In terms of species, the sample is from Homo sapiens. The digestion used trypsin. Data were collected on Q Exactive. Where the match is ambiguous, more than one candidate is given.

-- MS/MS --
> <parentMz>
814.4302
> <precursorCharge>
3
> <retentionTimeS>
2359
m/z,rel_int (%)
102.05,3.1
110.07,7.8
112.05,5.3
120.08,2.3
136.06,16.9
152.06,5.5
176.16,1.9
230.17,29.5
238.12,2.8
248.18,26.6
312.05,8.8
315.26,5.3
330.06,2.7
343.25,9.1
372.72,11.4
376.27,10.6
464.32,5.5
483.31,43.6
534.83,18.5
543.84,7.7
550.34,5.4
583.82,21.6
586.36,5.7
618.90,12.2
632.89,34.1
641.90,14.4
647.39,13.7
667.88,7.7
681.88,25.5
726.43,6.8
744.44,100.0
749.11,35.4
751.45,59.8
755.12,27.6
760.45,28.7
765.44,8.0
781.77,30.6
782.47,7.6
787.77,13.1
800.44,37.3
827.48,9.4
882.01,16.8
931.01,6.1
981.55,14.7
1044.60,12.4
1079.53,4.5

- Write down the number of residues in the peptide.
  Number of residues: 16.

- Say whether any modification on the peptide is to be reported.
  Yes, this peptide carries a TMT 6/10/11-plex tag on the N-terminus, phosphorylation on S3, a TMT 6/10/11-plex tag on K6, phosphorylation on T11 and a TMT 6/10/11-plex tag on K16.

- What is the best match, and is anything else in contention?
  [TMT6plex]-LAS[Phospho]PMK[TMT6plex]PVPGT[Phospho]PPSSK[TMT6plex], probability 99%

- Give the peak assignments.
  y1 376.27
y3 550.34
y4 647.39
y5 744.44
y5++ 372.72
y8 1079.53
y13++ 931.01
b1 343.25
b6++ 583.82
b8++ 681.88
y5-H2O 726.43
y6-H3PO4 827.48
y8-H3PO4 981.55
y13-H3PO4++ 882.01
b3-H3PO4 483.31
b6-H3PO4++ 534.83
b8-H3PO4++ 632.89
b11-H3PO4++ 800.44
a1 315.26
parent-H3PO4+++ 781.77
int. PMK[TMT6plex] 586.36
whole tag 230.17

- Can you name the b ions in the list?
  b1, b6 and b8.

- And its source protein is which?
  Mediator of RNA polymerase II transcription subunit 1 (MED1, Q15648), residues 1205 to 1220.

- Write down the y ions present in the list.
  y1, y3, y4, y5, y8 and y13.

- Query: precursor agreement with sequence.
  Error in ppm: -5.0 (calculated m/z 814.4343).